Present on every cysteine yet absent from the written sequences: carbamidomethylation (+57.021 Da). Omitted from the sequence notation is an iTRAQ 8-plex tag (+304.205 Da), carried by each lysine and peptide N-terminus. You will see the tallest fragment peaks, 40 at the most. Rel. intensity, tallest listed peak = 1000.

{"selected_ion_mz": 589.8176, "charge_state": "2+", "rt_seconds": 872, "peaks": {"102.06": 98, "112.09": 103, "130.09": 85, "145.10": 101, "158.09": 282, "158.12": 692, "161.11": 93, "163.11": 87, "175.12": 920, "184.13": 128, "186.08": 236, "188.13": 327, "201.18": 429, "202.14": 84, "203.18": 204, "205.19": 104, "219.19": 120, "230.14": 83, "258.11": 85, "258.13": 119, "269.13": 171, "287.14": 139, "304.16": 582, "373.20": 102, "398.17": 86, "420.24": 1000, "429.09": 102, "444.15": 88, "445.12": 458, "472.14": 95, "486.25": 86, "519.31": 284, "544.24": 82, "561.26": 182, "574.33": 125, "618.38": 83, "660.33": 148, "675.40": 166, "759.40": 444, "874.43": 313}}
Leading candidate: DVVGAEER
ID confidence: 99%
Modified residues: only the fixed ones; Molecular formula: C42[13C]7H83N14[15N]O18; Theoretical neutral mass: 1177.6246 Da; Precursor mass error: -3.3 ppm; Share of listed intensity explained: 50%; Bond coverage: 6 of 7; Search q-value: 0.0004; Neutral mass: 1177.621 Da; Residues whose order the peaks leave open: A5-E6
Peak assignments: imm. E at 102.06, imm. R-17 at 112.09, y1-17 at 158.09, y1 at 175.12, y2-17 at 287.14, y2 at 304.16, b1 at 420.24, b2 at 519.31, y5-17 at 544.24, y5 at 561.26, b3 at 618.38, y6 at 660.33, b4 at 675.40, y7 at 759.40

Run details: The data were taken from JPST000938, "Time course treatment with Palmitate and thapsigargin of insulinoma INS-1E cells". Origin (species): Rattus rattus. Recorded for this sample: material: INS-1E insulinoma cells; strain: INS-1E. The digest was prepared with trypsin. Instrument: LTQ Orbitrap Velos, HCD.